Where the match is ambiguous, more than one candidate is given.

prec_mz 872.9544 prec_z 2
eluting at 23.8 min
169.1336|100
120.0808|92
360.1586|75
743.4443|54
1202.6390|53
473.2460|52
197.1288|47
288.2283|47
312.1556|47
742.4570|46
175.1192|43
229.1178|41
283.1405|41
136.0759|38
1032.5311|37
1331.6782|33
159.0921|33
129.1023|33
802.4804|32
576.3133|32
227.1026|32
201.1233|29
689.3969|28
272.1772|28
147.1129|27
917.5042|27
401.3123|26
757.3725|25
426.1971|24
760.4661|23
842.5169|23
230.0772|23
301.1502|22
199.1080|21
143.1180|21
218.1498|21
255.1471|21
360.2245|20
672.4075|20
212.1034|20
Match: AATGIEGLDDILSGGLSR (confidence 0.99)
Monoisotopic mass: 1743.9003 Da
Precursor mass error: -3.5 ppm
Intensity explained: 24%
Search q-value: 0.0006
Measured neutral mass: 1743.894 Da
Residues the ladder does not order: A1-G4, G7-L8, S13-S17
Peak assignments: 175.1192 = y1, 283.1405 = b4-H2O, 301.1502 = b4, 576.3133 = y6, 689.3969 = y7, 802.4804 = y8, 917.5042 = y9, 1032.5311 = y10, 1202.6390 = y12, 1331.6782 = y13

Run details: Cleaved with trypsin. Instrument: Q Exactive, HCD.